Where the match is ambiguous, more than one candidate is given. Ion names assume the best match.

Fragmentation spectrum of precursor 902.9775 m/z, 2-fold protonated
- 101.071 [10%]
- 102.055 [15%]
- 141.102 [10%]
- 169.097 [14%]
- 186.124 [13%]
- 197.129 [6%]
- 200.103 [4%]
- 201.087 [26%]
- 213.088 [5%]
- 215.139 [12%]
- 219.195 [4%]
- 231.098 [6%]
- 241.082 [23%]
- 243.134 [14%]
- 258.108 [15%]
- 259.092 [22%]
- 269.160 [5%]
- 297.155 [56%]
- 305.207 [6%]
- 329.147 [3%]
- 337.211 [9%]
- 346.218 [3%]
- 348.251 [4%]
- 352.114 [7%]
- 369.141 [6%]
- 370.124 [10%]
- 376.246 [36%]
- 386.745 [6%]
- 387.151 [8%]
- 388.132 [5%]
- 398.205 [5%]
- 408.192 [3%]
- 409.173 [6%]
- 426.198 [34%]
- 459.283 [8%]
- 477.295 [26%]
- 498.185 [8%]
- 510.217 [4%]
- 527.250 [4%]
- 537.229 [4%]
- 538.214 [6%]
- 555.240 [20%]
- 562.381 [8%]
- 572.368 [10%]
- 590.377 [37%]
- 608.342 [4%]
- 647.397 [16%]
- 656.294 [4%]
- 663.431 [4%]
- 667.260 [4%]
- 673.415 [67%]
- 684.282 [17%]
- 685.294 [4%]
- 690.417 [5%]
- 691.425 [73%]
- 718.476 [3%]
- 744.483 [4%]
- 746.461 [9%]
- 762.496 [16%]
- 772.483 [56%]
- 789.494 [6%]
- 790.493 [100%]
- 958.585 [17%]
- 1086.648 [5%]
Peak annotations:
- b1, 376.246
- b2, 477.295
- b3, 590.377
- b4, 691.425
- b5, 790.493
- b7, 958.585
- b8, 1086.648
- y2-18, 201.087
- b2-18, 459.283
- b3-18, 572.368
- b4-18, 673.415
- b5-18, 772.483
- a1, 348.251
- a3, 562.381
- a4, 663.431
- a5, 762.496
- int. PA-28, 141.102
- int. PA, 169.097
- int. VP, 197.129
- int. AQ, 200.103
- int. TL, 215.139
- int. EE-28, 231.098
- int. EE-18, 241.082
- int. EI, 243.134
- int. QE, 258.108
- int. EE, 259.092
- int. PAQ, 297.155
- int. QEE-18, 369.141
- int. EEE-18, 370.124
- int. QEE, 387.151
- int. EEE, 388.132
- int. PAQE, 426.198
- int. PAQEE, 555.240
- int. PAQEEE, 684.282
- Q immonium, 101.071
- E immonium, 102.055
Call: (itraq8)-ATLTVPAQEEEIEA (almost certain, 99%)
Mods: an iTRAQ 8-plex tag on the N-terminus
Molecular formula: C71[13C]7H129N18[15N]O29
Bond coverage: 7 of 13
Observed mass: 1803.940 Da

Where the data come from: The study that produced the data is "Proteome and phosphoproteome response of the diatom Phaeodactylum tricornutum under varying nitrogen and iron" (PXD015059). The sample was obtained from Phaeodactylum tricornutum. Sample conditions: material: cells. The digestion used trypsin. What were the spectra measured on? LTQ Orbitrap Velos.